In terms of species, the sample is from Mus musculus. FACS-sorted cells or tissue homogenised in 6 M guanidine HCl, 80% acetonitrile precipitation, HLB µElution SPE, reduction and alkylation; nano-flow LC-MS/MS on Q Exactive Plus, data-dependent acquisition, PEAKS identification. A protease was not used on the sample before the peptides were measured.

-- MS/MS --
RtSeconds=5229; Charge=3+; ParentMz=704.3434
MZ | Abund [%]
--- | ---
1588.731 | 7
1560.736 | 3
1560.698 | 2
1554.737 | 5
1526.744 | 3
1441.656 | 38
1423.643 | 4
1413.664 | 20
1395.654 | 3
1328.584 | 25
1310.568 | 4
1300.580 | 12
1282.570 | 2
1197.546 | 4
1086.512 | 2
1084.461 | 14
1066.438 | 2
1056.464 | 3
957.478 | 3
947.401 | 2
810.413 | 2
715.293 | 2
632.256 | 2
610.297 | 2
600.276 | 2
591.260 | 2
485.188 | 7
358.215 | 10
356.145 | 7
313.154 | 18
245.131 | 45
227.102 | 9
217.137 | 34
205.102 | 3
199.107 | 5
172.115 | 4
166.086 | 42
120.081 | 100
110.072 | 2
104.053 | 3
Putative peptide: MLLPEEEFTVDHPFIFF (0.90)
Chemical formula: C103H143N19O27S
Share of listed intensity explained: 75%
Backbone bonds with an ion: 5 of 16
Source protein: Leukocyte elastase inhibitor A (Serpinb1a, Q9D154)
Protein positions: 345-361
Taxon: Mus musculus
What each peak is: {"166.086": "y1", "313.154": "y2", "245.131": "b2", "358.215": "b3", "1441.656": "b12", "1423.643": "b12-H2O", "217.137": "a2", "1413.664": "a12", "199.107": "internal PE-CO", "227.102": "internal PE", "356.145": "internal PEE", "485.188": "internal PEEE", "632.256": "internal PEEEF", "104.053": "immonium M", "110.072": "immonium H", "120.081": "immonium F"}